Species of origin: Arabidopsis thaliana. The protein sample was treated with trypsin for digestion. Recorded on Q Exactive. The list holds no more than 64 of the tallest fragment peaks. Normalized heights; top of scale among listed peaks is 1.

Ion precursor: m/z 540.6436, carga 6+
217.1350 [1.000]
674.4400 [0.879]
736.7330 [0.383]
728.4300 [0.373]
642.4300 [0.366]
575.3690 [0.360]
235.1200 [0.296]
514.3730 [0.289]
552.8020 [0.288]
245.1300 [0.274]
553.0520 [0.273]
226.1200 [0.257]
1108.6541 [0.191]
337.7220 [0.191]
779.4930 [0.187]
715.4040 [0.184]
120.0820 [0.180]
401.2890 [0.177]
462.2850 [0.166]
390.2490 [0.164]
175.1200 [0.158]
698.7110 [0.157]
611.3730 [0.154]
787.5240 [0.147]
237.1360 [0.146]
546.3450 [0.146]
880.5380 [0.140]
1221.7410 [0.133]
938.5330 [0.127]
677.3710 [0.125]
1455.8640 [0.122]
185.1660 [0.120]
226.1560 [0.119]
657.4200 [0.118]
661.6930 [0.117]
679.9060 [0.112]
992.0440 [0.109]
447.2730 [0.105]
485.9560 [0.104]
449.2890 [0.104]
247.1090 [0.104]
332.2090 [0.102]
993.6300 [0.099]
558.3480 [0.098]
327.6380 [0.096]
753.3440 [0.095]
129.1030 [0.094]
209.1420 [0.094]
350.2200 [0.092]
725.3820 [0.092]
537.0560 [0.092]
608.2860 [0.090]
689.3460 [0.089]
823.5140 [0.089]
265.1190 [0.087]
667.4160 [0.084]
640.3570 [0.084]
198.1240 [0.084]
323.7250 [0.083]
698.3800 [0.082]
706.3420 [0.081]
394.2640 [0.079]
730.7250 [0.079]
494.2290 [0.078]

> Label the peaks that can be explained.
175.1200 y1 | 401.2890 y3 | 514.3730 y4 | 642.4300 y5 | 779.4930 y6 | 390.2490 y6 2+ | 880.5380 y7 | 993.6300 y8 | 1108.6541 y9 | 1221.7410 y10 | 611.3730 y10 2+ | 679.9060 y11 2+ | 1455.8640 y12 | 728.4300 y12 2+ | 485.9560 y12 3+ | 992.0440 y17 2+ | 661.6930 y17 3+ | 736.7330 y19 3+ | 226.1560 b2 | 462.2850 b4 | 575.3690 b5 | 674.4400 b6 | 337.7220 b6 2+ | 787.5240 b7 | 394.2640 b7 2+ | 558.3480 b5-NH3 | 657.4200 b6-NH3 | 198.1240 PQ-CO internal | 209.1420 HV-CO internal | 217.1350 PF-CO internal | 226.1200 PQ internal | 235.1200 PH internal | 237.1360 HV internal | 245.1300 PF internal | 350.2200 HVL internal | 447.2730 PHVL internal | 449.2890 HVLV internal | 546.3450 PHVLV internal | 120.0820 imm. F

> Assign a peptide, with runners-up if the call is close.
KPHVLVIPFPQSGHM[Oxidation]VPHLDLTHQILLR
How sure: high, 99%

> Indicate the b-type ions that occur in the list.
b2, b4, b5, b6 and b7.

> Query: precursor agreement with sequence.
The theoretical m/z is 540.6400, which gives an error of +6.7 ppm.